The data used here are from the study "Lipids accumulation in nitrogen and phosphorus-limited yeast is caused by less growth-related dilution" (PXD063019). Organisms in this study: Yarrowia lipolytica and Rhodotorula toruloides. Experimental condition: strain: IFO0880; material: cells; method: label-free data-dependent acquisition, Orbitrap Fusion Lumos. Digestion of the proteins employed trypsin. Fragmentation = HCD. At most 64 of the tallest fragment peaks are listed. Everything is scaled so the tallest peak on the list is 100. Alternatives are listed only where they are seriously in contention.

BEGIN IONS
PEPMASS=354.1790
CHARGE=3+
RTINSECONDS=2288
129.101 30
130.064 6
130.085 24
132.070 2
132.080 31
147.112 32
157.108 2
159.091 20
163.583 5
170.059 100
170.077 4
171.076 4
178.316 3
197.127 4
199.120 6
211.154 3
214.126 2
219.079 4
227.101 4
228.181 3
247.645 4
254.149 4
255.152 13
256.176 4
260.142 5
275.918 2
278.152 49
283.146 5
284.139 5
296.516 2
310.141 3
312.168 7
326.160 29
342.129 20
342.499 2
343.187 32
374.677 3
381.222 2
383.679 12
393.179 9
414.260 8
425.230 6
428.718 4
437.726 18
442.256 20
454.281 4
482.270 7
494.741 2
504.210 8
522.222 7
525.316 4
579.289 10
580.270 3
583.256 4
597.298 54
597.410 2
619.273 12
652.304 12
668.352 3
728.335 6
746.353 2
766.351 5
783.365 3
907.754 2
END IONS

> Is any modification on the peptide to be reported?
The answer is no.

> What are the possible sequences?
1) WRVPEDMK, 0.99

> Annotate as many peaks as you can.
129.101 = y1-H2O; 130.085 = y1-NH3; 147.112 = y1; 159.091 = imm(W); 163.583 = b2-NH3^2+; 197.127 = VP internal; 227.101 = PE internal; 228.181 = RV-CO internal; 256.176 = RV internal; 260.142 = y2-H2O; 278.152 = y2; 310.141 = y5^2+; 326.160 = b2-NH3; 342.129 = PED internal; 343.187 = b2; 383.679 = b6-NH3^2+; 393.179 = y3; 414.260 = a3; 425.230 = b3-NH3; 428.718 = y7-H2O^2+; 437.726 = y7^2+; 442.256 = b3; 482.270 = RVPE internal; 504.210 = y4-H2O; 522.222 = y4; 619.273 = y5; 668.352 = b5; 766.351 = b6-NH3

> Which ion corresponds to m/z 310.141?
m/z 310.141 is y5^2+: the last 5 residues (PEDMK), charge 2+.